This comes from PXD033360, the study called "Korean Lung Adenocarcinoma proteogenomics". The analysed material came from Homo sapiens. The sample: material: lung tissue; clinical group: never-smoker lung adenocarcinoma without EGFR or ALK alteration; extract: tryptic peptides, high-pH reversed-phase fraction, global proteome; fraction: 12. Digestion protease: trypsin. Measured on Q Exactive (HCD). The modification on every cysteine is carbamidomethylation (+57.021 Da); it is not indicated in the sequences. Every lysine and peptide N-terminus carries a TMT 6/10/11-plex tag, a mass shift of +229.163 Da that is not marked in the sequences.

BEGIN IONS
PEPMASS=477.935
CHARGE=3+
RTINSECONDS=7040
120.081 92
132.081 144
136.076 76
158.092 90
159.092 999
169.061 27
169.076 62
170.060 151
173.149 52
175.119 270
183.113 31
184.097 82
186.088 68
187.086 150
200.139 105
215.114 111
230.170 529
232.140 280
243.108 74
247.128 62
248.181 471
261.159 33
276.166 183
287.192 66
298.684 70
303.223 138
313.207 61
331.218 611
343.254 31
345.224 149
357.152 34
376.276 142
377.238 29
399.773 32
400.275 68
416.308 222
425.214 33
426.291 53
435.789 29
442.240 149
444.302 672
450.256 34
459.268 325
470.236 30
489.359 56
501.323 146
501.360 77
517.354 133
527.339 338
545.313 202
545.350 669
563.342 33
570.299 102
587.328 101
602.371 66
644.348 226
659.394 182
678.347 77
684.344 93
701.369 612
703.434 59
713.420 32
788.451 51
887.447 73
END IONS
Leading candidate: TITWGGQNIGR
ID confidence: near certain
Next best: none in contention
Calculated monoisotopic mass: 1430.7833 Da | Bond coverage: 10 of 10 | Protein: Filamin-A (FLNA, P21333) | Location: 553-563 | Peptide ends: one end was not made by the enzyme
Peak labels: 175.119 (y1+); 232.140 (y2+); 345.224 (y3+); 459.268 (y4+); 587.328 (y5+); 644.348 (y6+); 701.369 (y7+); 887.447 (y8+); 331.218 (b1+); 444.302 (b2+); 545.350 (b3+); 788.451 (b5+); 158.092 (y1-NH3+); 215.114 (y2-NH3+); 442.240 (y4-NH3+); 570.299 (y5-NH3+); 684.344 (y7-NH3+); 426.291 (b2-H2O+); 527.339 (b3-H2O+); 713.420 (b4-H2O+); 303.223 (a1+); 416.308 (a2+); 517.354 (a3+); 186.088 (int. GQ); 243.108 (int. QN); 357.152 (int. GGQN); 159.092 (immonium W); 230.170 (intact tag)